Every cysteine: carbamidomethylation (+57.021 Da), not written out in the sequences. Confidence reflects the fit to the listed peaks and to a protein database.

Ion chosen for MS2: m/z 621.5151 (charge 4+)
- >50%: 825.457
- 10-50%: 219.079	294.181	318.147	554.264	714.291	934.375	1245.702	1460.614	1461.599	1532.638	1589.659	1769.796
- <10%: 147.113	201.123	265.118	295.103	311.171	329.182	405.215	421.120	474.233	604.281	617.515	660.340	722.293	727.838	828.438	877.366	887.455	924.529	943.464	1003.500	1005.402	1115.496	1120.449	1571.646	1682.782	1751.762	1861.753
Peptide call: QATSPHWSTHTEDAGYCMEFK, probability 0.90
Elemental formula: C107H151N29O36S2 | Theoretical neutral mass: 2482.0318 Da | Precursor mass error: -0.2 ppm | Bonds covered: 9 of 20 | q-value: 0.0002 | Source protein: Somatomedin-B and thrombospondin type-1 domain-containing protein (SBSPON, Q8IVN8) | Location: 153-173
Interpreted peaks:
* 1589.659 = b15-NH3
* 714.291 = y5
* 1461.599 = b13-NH3
* 554.264 = y4
* 934.375 = y7
* 294.181 = y2
* 1532.638 = b14-NH3
* 1460.614 = b13-H2O
* 877.366 = y6
* 1120.449 = y9
* 604.281 = b6-H2O
* 147.113 = y1
* 1861.753 = y15
* 1751.762 = b16-H2O
* 405.215 = y3-H2O
* 421.120 = int CME
* 1005.402 = y8
* 1115.496 = b10-H2O

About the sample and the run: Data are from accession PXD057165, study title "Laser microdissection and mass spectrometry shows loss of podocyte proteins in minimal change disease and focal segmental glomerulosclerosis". Source organism: Homo sapiens. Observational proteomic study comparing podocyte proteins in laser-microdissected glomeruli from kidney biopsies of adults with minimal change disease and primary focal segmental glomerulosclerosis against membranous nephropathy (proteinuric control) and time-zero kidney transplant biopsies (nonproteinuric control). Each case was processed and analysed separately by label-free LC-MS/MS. Protein cleavage by trypsin. Tandem mass spectra were obtained on Q Exactive.